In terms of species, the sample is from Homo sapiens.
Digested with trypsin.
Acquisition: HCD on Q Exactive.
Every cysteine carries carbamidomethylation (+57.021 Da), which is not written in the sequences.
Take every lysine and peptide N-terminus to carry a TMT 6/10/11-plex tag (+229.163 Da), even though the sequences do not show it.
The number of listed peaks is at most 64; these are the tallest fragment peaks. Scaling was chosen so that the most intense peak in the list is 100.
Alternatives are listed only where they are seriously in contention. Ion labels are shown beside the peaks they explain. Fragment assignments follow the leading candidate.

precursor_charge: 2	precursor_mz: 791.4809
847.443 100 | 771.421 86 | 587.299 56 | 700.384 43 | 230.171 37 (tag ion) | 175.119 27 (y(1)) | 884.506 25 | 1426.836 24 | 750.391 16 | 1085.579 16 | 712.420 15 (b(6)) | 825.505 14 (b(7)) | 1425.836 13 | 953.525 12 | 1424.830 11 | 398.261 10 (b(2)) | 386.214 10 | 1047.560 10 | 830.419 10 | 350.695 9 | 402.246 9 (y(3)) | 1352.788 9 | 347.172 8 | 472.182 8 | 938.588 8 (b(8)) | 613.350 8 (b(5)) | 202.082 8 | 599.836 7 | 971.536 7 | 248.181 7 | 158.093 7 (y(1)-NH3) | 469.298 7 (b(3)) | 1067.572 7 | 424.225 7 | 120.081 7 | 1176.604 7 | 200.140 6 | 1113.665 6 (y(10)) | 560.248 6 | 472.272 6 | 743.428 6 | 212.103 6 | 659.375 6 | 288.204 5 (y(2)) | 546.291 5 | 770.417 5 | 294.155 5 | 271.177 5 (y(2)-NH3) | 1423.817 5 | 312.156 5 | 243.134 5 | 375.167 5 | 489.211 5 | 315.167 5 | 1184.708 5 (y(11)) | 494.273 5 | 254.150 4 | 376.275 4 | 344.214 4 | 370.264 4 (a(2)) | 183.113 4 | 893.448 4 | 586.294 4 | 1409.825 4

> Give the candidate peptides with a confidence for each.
{"PAAGSVILLENLR": "confident, 99%"}

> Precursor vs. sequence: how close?
+1.2 ppm, based on a calculated m/z of 791.4799.